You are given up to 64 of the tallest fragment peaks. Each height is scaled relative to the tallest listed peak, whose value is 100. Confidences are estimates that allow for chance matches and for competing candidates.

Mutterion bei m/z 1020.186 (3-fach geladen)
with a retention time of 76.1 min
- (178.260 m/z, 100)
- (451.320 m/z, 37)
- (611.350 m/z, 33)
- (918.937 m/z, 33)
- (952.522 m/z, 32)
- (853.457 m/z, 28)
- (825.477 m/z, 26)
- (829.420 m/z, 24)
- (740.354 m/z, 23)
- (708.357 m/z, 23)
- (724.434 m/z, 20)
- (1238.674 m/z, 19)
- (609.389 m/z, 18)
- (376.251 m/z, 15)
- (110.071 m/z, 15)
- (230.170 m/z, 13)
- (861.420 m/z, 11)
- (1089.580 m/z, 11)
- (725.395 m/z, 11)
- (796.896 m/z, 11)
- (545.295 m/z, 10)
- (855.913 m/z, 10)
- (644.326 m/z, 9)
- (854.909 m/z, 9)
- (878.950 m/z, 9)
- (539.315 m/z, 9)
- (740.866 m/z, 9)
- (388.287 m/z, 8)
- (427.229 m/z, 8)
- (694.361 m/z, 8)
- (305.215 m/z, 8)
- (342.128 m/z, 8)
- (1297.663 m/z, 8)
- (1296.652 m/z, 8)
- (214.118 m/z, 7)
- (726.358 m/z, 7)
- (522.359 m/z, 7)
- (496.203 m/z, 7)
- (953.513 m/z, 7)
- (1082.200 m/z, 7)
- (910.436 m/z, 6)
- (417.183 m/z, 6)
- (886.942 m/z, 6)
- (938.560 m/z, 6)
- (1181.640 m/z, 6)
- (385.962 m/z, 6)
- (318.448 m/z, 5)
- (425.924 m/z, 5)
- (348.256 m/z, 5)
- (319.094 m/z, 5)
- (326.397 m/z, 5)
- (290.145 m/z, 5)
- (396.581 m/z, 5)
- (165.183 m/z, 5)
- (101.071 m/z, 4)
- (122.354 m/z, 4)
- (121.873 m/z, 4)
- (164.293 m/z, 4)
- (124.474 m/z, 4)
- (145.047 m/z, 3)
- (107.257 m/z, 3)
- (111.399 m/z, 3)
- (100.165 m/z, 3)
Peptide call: [+304.2071]-AYWQVHM[+15.9949]DQLEVGNELTLC[+57.0215]K[+304.2071]
Confidence: 0.90
Could also be: none close
Mods: a TMTpro tag on the N-terminus, oxidation on M7, carbamidomethylation on C19 and a TMTpro tag on K20 | Formula: C123[13C]14H214N30[15N]4O40S2 | Calculated monoisotopic mass: 3057.5549 Da | Bonds covered: 15 of 19 | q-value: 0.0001 | Order not shown by the fragments: M7-Q9, G13-E15
Annotated peaks: {"101.07": "immonium Q", "110.07": "immonium H", "305.22": "cleaved tag", "348.26": "a1", "376.25": "b1", "451.32": "y1", "539.32": "b2", "545.30": "b6++", "611.35": "y2", "724.43": "y3", "725.40": "b3", "740.35": "b9++", "796.90": "b10++", "825.48": "y4", "853.46": "b4", "861.42": "b11++", "938.56": "y5", "952.52": "b5", "1089.58": "b6", "1238.67": "y8"}

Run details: In terms of species, the sample is from Mus musculus. Experimental condition: material: heart. Protein cleavage by trypsin. Run on Orbitrap Fusion Lumos, fragmented with HCD.